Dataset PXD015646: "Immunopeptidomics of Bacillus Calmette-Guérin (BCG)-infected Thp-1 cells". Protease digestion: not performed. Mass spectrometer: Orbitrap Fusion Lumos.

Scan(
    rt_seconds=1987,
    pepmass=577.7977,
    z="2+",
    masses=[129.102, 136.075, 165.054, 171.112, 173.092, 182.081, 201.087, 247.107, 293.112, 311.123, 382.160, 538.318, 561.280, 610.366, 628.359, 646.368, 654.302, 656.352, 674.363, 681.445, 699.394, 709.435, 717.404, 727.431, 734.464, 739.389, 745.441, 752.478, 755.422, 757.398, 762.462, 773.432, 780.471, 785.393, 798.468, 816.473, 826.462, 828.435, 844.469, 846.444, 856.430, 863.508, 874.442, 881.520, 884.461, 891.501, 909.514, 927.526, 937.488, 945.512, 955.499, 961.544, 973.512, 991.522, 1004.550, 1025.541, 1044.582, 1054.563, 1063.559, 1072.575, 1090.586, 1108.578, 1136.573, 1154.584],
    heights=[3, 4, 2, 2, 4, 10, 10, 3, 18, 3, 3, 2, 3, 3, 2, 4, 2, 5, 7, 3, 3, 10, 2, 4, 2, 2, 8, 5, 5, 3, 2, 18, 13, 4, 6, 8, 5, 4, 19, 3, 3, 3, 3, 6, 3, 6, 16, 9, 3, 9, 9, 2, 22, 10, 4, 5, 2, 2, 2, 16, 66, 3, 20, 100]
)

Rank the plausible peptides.
EM(ox)RKIVAEY
Probability: 99%

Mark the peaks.
imm Y 136.08, y1 182.08, y2-18 293.11, y2 311.12, y3 382.16, b4 561.28, b5-64 610.37, a5 646.37, b5-18 656.35, b5 674.36, b6-64 709.44, a6 745.44, b6-18 755.42, b6 773.43, b7-64 780.47, a7 816.47, b7-18 826.46, b7 844.47, b8-64 909.51, a8 945.51, b8-18 955.50, y8-64 961.54, b8 973.51, y8 1025.54, precursor 1154.58

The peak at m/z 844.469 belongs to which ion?
That peak, m/z 844.469, is b7: the first 7 residues (EMRKIVA), charge 1+.